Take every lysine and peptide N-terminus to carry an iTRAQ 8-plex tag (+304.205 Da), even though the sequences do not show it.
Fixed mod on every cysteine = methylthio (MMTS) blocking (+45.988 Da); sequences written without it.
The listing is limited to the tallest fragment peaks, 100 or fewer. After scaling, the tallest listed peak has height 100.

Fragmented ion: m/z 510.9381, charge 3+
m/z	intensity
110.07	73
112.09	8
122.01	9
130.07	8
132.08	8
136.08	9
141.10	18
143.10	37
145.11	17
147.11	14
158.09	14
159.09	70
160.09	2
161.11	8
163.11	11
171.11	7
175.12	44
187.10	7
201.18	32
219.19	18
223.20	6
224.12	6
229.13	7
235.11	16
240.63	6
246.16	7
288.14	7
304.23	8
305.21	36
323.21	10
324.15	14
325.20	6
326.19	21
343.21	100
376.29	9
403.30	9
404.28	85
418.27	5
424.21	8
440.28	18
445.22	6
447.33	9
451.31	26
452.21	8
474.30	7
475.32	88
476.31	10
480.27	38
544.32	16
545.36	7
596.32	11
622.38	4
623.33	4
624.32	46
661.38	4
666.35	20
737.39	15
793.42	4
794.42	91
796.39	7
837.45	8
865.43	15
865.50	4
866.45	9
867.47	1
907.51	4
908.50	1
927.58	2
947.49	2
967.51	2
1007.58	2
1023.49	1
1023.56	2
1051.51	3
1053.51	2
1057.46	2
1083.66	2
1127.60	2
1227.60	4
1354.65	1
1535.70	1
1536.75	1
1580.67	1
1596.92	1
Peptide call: VACIGAWHPAR
ID confidence: secure
Modifications: only the fixed ones; Calculated mass: 1529.7902 Da; Mass error: +1.5 ppm; Share of listed intensity explained: 62%; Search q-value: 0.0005; Measured neutral mass: 1529.792 Da; Order not shown by the fragments: none
Matched peaks:
* 110.07 = immonium H
* 158.09 = y1-NH3
* 159.09 = immonium W
* 160.09 = immonium W M+1
* 175.12 = y1
* 229.13 = y2-NH3
* 240.63 = y4^2
* 246.16 = y2
* 305.21 = cleaved tag
* 326.19 = y3-NH3
* 343.21 = y3
* 376.29 = a1
* 404.28 = b1
* 447.33 = a2
* 452.21 = internal GAWH
* 475.32 = b2
* 480.27 = y4
* 596.32 = a3
* 624.32 = b3
* 666.35 = y5
* 737.39 = b4
* 794.42 = b5

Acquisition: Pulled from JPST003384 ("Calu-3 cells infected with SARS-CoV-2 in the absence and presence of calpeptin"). Organism of origin: Homo sapiens. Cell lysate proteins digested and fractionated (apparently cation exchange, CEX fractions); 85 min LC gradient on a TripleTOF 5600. Recorded for this sample: strain: Calu-3; material: cells. Proteins were subjected to digestion with trypsin. The instrument was TripleTOF 5600.